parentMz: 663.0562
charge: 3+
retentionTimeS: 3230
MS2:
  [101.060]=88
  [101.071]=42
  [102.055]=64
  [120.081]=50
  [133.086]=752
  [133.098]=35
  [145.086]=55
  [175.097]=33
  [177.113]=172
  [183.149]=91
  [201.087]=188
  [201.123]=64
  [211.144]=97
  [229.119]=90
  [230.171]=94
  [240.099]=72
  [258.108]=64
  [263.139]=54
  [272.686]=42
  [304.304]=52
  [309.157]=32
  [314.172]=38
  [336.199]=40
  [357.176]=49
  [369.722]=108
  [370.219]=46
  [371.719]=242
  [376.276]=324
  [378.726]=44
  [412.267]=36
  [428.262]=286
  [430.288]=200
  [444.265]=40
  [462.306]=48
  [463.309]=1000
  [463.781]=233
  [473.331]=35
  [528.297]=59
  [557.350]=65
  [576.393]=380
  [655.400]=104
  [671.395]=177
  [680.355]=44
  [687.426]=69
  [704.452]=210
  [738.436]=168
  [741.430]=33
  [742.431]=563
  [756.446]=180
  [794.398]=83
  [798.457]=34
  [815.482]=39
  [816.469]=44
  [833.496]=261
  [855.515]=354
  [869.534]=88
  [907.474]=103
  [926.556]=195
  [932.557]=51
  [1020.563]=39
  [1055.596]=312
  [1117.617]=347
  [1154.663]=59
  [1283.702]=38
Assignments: 376.276 y1, 463.309 y2, 576.393 y3, 704.452 y4, 833.496 y5, 932.557 y6, 444.265 b2, 557.350 b3, 671.395 b4, 742.431 b5, 855.515 b6, 926.556 b7, 1055.596 b8, 1154.663 b9, 1283.702 b10, 687.426 y4-NH3, 815.482 y5-H2O, 816.469 y5-NH3, 201.087 int(AE), 201.123 int(LS), 229.119 int(EV), 240.099 int(EQ-H2O), 258.108 int(EQ), 314.172 int(LAE), 357.176 int(VEQ), 101.071 imm Q, 102.055 imm E, 230.171 whole tag
Peptide: (tmt)-DVLNALAEVEQLSK(tmt) 0.99
Modifications: a TMT 6/10/11-plex tag on the N-terminus and a TMT 6/10/11-plex tag on K14; Elemental formula: C82[13C]8H153N19[15N]2O28; Error: +3.3 ppm; Matched intensity: 54%; Bonds covered: 12 of 13; Protein match: Laminin subunit beta-1 (Lamb1, A0A8I5ZQ25); Residues: 1498-1511; Protein's organism: Rattus norvegicus; Precursor neutral mass: 1986.147 Da

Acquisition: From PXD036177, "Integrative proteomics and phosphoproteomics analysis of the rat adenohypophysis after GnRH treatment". Biological source: Rattus norvegicus. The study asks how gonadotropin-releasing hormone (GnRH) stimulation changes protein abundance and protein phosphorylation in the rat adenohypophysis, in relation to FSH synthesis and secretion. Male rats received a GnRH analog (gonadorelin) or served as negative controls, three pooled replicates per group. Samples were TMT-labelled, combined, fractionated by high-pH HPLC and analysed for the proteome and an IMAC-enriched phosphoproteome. Sample conditions: material: adenohypophysis; multiplexed conditions: negative control and GnRH (gonadorelin) treated. The enzyme used for digestion was trypsin. Instrument and fragmentation method: Q Exactive HF, HCD.